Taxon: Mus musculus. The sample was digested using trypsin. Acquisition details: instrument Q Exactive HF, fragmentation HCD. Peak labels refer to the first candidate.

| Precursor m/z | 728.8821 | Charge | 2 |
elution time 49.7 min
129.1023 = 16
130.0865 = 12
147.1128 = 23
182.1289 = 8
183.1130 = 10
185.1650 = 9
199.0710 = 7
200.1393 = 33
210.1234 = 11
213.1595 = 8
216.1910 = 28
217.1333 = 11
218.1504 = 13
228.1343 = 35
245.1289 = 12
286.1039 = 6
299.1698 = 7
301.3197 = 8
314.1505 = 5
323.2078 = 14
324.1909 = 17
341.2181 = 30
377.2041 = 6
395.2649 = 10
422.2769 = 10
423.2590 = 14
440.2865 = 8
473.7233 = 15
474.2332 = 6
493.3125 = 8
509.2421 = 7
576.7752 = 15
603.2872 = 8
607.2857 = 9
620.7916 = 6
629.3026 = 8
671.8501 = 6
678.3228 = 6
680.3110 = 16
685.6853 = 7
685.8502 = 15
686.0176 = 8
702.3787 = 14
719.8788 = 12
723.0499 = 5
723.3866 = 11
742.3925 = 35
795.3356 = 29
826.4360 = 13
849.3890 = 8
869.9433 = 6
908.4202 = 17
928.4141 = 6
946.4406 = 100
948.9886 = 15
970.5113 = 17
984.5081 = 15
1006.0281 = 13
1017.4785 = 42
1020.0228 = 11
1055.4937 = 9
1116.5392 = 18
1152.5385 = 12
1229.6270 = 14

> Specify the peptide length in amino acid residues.
Length: 16 residues.

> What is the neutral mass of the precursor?
The expression (m/z − 1.00728) × 2 evaluates to 1455.750 Da.

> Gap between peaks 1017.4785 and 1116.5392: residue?
The step is 99.0607; valine (V) has residue mass 99.0684 and matches it.

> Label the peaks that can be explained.
y1-H2O at 129.1023 | y1-NH3 at 130.0865 | y1 at 147.1128 | VL-CO internal at 185.1650 | a2 at 200.1393 | b2-H2O at 210.1234 | VL internal at 213.1595 | b2 at 228.1343 | b3-H2O at 323.2078 | b3-NH3 at 324.1909 | b3 at 341.2181 | b4-H2O at 422.2769 | b4-NH3 at 423.2590 | b4 at 440.2865 | y11^2 at 473.7233 | b5-H2O at 493.3125 | y12^2 at 509.2421 | y7 at 607.2857 | y8 at 678.3228 | precursor-H2O^2 at 719.8788 | y10 at 849.3890 | y11 at 946.4406 | y12 at 1017.4785 | y13 at 1116.5392 | y14 at 1229.6270

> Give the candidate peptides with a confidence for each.
QVLVAPGNAGTACAGK, 98%

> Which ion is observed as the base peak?
At m/z 946.4406: y11, corresponding to the last 11 residues (PGNAGTACAGK), charge 1+.

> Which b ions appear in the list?
b2, b3 and b4.

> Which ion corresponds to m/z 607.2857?
The annotation at m/z 607.2857 is y7, which stands for the last 7 residues (GTACAGK), charge 1+.

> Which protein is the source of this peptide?
Trifunctional purine biosynthetic protein adenosine-3 (Gart, Q64737), residues 29 to 44.